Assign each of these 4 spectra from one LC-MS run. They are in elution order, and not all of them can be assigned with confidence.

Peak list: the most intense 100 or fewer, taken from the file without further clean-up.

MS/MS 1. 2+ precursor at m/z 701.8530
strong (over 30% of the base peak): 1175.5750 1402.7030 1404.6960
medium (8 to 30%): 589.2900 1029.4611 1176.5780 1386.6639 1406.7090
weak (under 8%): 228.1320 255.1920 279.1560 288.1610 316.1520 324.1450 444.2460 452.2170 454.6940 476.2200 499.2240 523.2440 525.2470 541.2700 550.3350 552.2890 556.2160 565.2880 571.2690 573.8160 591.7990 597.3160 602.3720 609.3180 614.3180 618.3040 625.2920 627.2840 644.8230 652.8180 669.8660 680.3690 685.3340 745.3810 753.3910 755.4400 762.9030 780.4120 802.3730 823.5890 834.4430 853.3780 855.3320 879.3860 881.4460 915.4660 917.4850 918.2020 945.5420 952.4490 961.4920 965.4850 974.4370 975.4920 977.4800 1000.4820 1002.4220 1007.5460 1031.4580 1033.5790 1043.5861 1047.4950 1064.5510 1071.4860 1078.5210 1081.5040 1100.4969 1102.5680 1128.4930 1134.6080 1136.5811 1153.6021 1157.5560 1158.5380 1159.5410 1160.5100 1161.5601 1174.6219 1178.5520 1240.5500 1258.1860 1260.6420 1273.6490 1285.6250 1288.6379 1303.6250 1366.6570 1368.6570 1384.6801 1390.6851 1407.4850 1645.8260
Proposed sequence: VQPYLDDFQKK and a sodium ion in place of a proton (+21.982 Da), position not fixed by the fragments [0.90]
Source protein: Apolipoprotein A-I (APOA1, P02647); Protein positions: 121-131
Labelled peaks: 1402.7030 -> prec; 1175.5750 -> y9; 1176.5780 -> y9 isotope; 1303.6250 -> y10; 550.3350 -> y4; 1285.6250 -> y10-H2O; 1078.5210 -> y8; 915.4660 -> y7; 1157.5560 -> y9-H2O; 1158.5380 -> y9-NH3; 1128.4930 -> b9; 853.3780 -> b7; 228.1320 -> b2; 802.3730 -> y6; 1159.5410 -> y9-NH3 isotope

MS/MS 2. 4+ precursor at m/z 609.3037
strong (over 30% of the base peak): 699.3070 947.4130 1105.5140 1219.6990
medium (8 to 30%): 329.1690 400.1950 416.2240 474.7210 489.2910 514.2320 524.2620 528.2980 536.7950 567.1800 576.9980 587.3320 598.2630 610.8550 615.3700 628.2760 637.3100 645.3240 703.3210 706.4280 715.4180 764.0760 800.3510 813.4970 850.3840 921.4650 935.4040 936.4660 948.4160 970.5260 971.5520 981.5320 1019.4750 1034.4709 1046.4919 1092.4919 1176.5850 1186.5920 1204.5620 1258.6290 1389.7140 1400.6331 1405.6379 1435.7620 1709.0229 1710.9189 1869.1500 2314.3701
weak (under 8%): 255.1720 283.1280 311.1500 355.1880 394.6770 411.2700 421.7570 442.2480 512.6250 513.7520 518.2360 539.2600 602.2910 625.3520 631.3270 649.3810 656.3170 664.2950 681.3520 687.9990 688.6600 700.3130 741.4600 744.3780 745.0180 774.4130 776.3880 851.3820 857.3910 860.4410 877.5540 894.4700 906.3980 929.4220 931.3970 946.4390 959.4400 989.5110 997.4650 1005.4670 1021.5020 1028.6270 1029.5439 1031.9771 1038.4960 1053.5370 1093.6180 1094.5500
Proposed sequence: ALGISPFHEHAEVVFTAN[-17.0265]DSGPR [0.35] or another sequence or form [0.65]
Labelled peaks: 699.3070 -> y7; 947.4130 -> y9; 416.2240 -> y4; 645.3240 -> b12²⁺; 948.4160 -> y9 isotope; 628.2760 -> y6; 1046.4919 -> y10; 800.3510 -> y8; 514.2320 -> y5-NH3; 700.3130 -> y7 isotope; 929.4220 -> y9-H2O; 1031.9771 -> y19-NH3²⁺; 744.3780 -> b14²⁺

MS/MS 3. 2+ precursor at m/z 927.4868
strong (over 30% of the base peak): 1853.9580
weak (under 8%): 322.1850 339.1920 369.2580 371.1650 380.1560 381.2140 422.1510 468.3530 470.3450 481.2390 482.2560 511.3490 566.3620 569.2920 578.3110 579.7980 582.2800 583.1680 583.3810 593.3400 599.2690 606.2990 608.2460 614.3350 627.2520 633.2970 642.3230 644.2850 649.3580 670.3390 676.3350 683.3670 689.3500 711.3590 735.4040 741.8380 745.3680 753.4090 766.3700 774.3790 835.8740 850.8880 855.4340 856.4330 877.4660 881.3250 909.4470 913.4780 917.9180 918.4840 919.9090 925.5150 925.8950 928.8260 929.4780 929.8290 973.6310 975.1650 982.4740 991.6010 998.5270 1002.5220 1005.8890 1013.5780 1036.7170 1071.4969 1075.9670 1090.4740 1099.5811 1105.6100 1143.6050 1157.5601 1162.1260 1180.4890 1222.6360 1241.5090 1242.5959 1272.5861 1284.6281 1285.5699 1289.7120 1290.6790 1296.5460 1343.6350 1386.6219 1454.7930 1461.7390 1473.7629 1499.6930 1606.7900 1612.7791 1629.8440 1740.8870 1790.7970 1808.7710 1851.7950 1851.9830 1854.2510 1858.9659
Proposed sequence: LKLLDNWDSVTSTFSK [0.90]
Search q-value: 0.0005; Source protein: Apolipoprotein A-I (APOA1, P02647); Protein positions: 68-83; Cleavage: one end was not made by the enzyme; Order taken from the database: N6-D8, S9-V10, F14-K16
Labelled peaks: 1853.9580 -> prec; 1386.6219 -> y12; 583.3810 -> b5; 918.4840 -> prec-H2O²⁺; 1612.7791 -> y14; 670.3390 -> y6; 1499.6930 -> y13; 569.2920 -> y5; 1740.8870 -> y15; 482.2560 -> y4; 856.4330 -> y8; 741.8380 -> y13-NH3²⁺; 468.3530 -> b4; 381.2140 -> y3; 998.5270 -> b8; 1473.7629 -> b13

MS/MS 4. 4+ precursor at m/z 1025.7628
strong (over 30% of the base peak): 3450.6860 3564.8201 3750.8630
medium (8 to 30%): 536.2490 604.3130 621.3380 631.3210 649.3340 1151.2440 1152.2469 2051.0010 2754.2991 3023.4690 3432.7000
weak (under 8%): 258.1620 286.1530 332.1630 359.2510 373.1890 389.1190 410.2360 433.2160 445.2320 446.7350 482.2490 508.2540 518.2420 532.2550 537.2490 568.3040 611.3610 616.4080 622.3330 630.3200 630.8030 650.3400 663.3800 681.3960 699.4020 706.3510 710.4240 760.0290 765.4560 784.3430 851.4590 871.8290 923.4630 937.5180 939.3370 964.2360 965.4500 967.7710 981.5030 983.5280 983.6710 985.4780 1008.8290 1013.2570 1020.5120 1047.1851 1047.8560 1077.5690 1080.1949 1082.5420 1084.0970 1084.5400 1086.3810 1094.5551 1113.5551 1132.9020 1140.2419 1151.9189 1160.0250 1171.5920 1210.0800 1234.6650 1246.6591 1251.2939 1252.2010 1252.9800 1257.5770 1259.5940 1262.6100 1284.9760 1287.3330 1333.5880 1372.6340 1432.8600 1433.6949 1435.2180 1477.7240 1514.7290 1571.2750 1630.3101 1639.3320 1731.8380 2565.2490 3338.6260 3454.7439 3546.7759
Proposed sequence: YSVWIGGSILASLSTFQQMWISKQEYDESGPSIVHR [0.85] or another sequence or form [0.15]
Order taken from the database: Y1-V3, G7-L10, A11-S12, L13-T15, F16-I21, S22-E25, Y26-D27, E28-P31, S32-R36
Labelled peaks: 3750.8630 -> y33; 3564.8201 -> y32; 536.2490 -> b4; 649.3340 -> b5; 631.3210 -> b5-H2O; 1151.2440 -> y31³⁺; 621.3380 -> a5; 332.1630 -> b3-H2O; 981.5030 -> y9; 2565.2490 -> y21; 3546.7759 -> y32-H2O; 508.2540 -> a4; 1259.5940 -> y11; 706.3510 -> b6; 1433.6949 -> y24²⁺; 1731.8380 -> y15; 650.3400 -> b5 isotope; 537.2490 -> b4 isotope; 1234.6650 -> b12; 1008.8290 -> y26³⁺; 518.2420 -> b4-H2O; 373.1890 -> internal SVW; 482.2490 -> y9-H2O²⁺; 611.3610 -> y5

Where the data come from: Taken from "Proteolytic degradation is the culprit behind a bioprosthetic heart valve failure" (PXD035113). The sample was taken from Homo sapiens. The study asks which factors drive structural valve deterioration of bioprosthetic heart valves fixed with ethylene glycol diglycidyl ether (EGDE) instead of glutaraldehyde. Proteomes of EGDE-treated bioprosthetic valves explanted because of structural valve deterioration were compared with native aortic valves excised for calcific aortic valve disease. For digestion, trypsin was used. Recorded on maXis.